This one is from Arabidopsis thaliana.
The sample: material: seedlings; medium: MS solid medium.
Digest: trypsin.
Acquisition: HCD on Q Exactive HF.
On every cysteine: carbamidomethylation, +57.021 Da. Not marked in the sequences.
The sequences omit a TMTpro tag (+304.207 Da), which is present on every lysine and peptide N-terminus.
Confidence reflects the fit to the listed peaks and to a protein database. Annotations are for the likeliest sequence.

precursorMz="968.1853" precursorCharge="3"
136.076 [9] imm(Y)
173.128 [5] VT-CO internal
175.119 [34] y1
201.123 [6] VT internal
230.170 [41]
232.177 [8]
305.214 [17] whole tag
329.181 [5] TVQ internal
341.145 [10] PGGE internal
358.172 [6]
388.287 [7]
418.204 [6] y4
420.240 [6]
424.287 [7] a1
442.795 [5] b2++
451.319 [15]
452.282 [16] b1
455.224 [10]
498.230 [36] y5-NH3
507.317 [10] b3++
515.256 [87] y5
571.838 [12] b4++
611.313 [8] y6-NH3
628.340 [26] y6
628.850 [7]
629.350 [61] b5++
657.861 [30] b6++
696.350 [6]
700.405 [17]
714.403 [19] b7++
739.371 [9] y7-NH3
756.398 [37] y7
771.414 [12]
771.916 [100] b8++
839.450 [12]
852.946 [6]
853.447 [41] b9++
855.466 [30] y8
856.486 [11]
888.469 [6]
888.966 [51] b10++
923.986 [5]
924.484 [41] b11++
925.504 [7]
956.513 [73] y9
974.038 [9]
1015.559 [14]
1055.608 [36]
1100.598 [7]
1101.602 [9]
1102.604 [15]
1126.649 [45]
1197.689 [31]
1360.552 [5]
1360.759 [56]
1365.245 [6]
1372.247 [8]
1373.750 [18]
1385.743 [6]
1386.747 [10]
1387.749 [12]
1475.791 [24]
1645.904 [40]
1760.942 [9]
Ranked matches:
1) FKEEDGIDYAAVTVQLPGGER - almost certain
PTMs: only the fixed ones
Monoisotopic mass: 2901.5369 Da
Mass error: -1.0 ppm
Explained intensity: 59%
Residues the ladder does not order: G18-E20